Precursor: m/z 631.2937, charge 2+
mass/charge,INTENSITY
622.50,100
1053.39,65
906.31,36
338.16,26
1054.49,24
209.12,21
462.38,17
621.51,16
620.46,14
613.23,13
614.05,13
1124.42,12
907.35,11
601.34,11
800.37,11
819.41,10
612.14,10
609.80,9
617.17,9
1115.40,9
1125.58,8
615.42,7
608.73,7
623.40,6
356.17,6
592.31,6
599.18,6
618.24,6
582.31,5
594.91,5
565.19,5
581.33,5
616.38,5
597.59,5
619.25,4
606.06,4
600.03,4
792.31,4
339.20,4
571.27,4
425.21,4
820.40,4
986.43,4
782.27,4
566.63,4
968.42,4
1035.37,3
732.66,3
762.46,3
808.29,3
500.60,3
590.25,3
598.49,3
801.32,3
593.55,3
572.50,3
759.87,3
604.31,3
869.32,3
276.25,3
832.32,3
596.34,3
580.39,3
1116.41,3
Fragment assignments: 209.12: b2, 276.25: y2, 338.16: b3-H2O, 356.17: b3, 425.21: b4-H2O, 462.38: y4, 622.50: precursor-H2O^2, 762.46: y7, 782.27: b8-H2O, 800.37: b8, 819.41: y8, 820.40: y8 13C, 869.32: b9-H2O, 906.31: y9, 907.35: y9 13C, 968.42: b10-H2O, 986.43: b10, 1053.39: y10, 1054.49: y10 13C, 1115.40: b11, 1116.41: b11 13C, 1124.42: y11, 1125.58: y11 13C
Putative IDs:
- HAFSGGQDSVEK (confidence 99%)
PTMs: none
Elemental formula: C53H80N16O20
Monoisotopic mass: 1260.5735 Da
Precursor mass error: -0.5 ppm
Backbone bonds with an ion: 8 of 11

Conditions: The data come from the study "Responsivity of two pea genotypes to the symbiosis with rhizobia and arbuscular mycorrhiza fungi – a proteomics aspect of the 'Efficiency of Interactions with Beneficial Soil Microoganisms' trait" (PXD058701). The sample was prepared from Lathyrus oleraceus. Recorded for this sample: strain: k-8274 (cv. Vendevil, highly responsive); material: root; treatment: Rhizobium leguminosarum bv. viciae RCAM 1026 + arbuscular mycorrhizal fungi; time: 4 weeks growth; medium: non-sterile soil. Protease: trypsin. Acquisition details: instrument LTQ Orbitrap, fragmentation CID. Fragments were measured at unit resolution, so match them within 0.5 m/z.